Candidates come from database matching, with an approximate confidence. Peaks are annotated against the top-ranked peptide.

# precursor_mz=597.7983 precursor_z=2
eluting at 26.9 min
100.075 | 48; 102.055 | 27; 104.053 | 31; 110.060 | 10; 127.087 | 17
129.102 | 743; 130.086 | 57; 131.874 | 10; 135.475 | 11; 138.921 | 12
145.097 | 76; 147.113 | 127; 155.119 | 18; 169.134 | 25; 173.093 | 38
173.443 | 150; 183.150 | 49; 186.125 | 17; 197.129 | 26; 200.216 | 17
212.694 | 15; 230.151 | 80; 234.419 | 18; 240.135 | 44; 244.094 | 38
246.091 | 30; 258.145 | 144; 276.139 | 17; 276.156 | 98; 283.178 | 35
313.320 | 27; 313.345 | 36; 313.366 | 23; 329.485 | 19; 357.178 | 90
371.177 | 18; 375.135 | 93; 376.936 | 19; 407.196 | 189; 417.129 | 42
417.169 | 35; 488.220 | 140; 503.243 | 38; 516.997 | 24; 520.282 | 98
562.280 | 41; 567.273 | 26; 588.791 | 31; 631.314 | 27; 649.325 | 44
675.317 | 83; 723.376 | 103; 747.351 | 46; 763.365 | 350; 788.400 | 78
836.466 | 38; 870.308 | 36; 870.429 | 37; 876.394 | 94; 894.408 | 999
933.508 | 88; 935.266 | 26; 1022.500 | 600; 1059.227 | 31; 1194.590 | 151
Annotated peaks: 894.408 y_7, 129.102 y_1-H2O, 1022.500 y_8, 763.365 y_6, 407.196 y_3, 1194.590 parent, 258.145 y_2-H2O, 488.220 int(MNEL), 147.113 y_1, 276.156 y_2, 520.282 y_4, 876.394 y_7-H2O, 375.135 int(MNE), 357.178 int(NEL), 675.317 b_6, 230.151 int(TK), 788.400 b_7, 145.097 a_2, 130.086 y_1-NH3, 649.325 y_5, 562.280 y_9++, 173.093 b_2, 503.243 y_8-NH3++, 244.094 int(NE), 283.178 b_3-H2O, 104.053 M immonium, 588.791 parent-H2O++, 246.091 int(MN), 631.314 y_5-H2O, 102.055 E immonium
Call: ATKMNELMEK
Posterior probability: 99%
Other contenders: none
Formula: C49H87N13O17S2
Mass error: +3.0 ppm
Protein: HAUS augmin-like complex subunit 7 (HAUS7, Q99871)
Residues: 349-358
Stretches of unproven order: none

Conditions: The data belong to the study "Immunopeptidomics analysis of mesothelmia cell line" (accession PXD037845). The origin of the sample is Homo sapiens. No protease was used to prepare these peptides. Measured on Orbitrap Fusion.